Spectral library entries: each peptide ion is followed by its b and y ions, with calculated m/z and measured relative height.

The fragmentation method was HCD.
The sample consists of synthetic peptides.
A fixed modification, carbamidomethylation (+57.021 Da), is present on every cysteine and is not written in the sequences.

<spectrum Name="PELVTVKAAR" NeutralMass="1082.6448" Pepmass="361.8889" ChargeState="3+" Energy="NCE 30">
<productMz>744.473 645.404 544.357 540.303 493.803 445.288 439.255 429.282 372.740 340.187 323.206 317.193 272.682 246.156 227.103 223.148 175.119</productMz>
<int>29 80 37 9 12 99 18 16 25 46 29 100 6 16 46 12 29</int>
<annotation>"y(7)" "y(6)" "y(5)" "b(5)" "y(9)^2+" "y(4)" "b(4)" "y(8)^2+" "y(7)^2+" "b(3)" "y(6)^2+" "y(3)" "y(5)^2+" "y(2)" "b(2)" "y(4)^2+" "y(1)"</annotation>
</spectrum>

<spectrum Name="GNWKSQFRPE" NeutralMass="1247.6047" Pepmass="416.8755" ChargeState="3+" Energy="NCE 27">
<productMz>891.468 763.373 676.341 596.299 573.278 548.283 539.277 502.757 446.238 401.214 382.190 358.151 287.143 274.645 245.113 172.072 148.060</productMz>
<int>8 100 14 3 8 79 87 1 76 28 2 1 5 2 25 27 4</int>
<annotation>"y(7)" "y(6)" "y(5)" "y(9)^2+" "b(5)" "y(4)" "y(8)^2+" "b(8)^2+" "y(7)^2+" "y(3)" "y(6)^2+" "b(3)" "b(5)^2+" "y(4)^2+" "y(2)" "b(2)" "y(1)"</annotation>
</spectrum>

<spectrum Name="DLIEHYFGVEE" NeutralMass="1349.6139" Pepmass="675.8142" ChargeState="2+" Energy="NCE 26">
<productMz>1203.568 1122.510 1074.526 1009.426 975.457 918.436 880.384 771.367 608.304 602.288 580.261 561.759 537.766 488.232 433.193 376.171 342.202 277.103 229.118 148.060</productMz>
<int>32 8 100 10 62 30 2 26 16 6 2 4 8 10 8 6 8 70 34 88</int>
<annotation>"b(10)" "y(9)" "b(9)" "y(8)" "b(8)" "b(7)" "y(7)" "b(6)" "b(5)" "b(10)^2+" "y(5)" "y(9)^2+" "b(9)^2+" "b(8)^2+" "y(4)" "y(3)" "b(3)" "y(2)" "b(2)" "y(1)"</annotation>
</spectrum>

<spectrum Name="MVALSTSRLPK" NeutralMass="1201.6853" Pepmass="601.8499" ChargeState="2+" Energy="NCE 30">
<productMz>1071.652 972.584 959.534 901.547 846.450 788.462 701.430 600.383 536.330 513.351 502.269 486.795 451.277 415.237 357.250 302.153 244.166 231.116 147.113</productMz>
<int>7 100 23 40 7 99 27 13 18 2 8 41 13 2 2 60 25 57 16</int>
<annotation>"y(10)" "y(9)" "b(9)" "y(8)" "b(8)" "y(7)" "y(6)" "y(5)" "y(10)^2+" "y(4)" "b(5)" "y(9)^2+" "y(8)^2+" "b(4)" "y(3)" "b(3)" "y(2)" "b(2)" "y(1)"</annotation>
</spectrum>

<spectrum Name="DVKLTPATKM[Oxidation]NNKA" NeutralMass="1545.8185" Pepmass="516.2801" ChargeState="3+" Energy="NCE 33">
<productMz>1091.551 990.504 954.562 893.451 826.467 822.414 725.419 721.366 666.869 665.345 608.324 602.821 593.271 557.329 546.279 495.755 456.282 447.229 446.236 413.737 411.711 363.213 361.187 343.198 332.193 327.695 297.139 279.168 218.150 215.103</productMz>
<int>2 16 2 4 4 11 9 11 51 3 4 36 21 54 43 100 23 6 9 3 10 3 8 6 4 10 2 2 16 19</int>
<annotation>"y(10)" "y(9)" "b(9)" "y(8)" "b(8)" "y(7)" "b(7)" "y(6)" "y(12)^2+" "b(12)^2+" "b(11)^2+" "y(11)^2+" "y(5)" "b(5)" "y(10)^2+" "y(9)^2+" "b(4)" "y(8)^2+" "y(4)" "b(8)^2+" "y(7)^2+" "b(7)^2+" "y(6)^2+" "b(3)" "y(3)" "b(6)^2+" "y(5)^2+" "b(5)^2+" "y(2)" "b(2)"</annotation>
</spectrum>

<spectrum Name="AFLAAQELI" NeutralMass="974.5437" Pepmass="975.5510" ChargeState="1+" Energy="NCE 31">
<productMz>844.456 731.372 602.330 502.287 474.271 403.234 374.229 332.197 245.186 219.113 132.102</productMz>
<int>8 46 18 6 41 66 5 100 6 48 4</int>
<annotation>"b(8)" "b(7)" "b(6)" "y(4)" "b(5)" "b(4)" "y(3)" "b(3)" "y(2)" "b(2)" "y(1)"</annotation>
</spectrum>

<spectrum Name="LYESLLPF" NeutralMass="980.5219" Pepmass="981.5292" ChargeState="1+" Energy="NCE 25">
<productMz>719.397 606.313 493.229 406.197 376.223 277.155 263.139</productMz>
<int>80 100 26 16 22 9 51</int>
<annotation>"b(6)" "b(5)" "b(4)" "b(3)" "y(3)" "b(2)" "y(2)"</annotation>
</spectrum>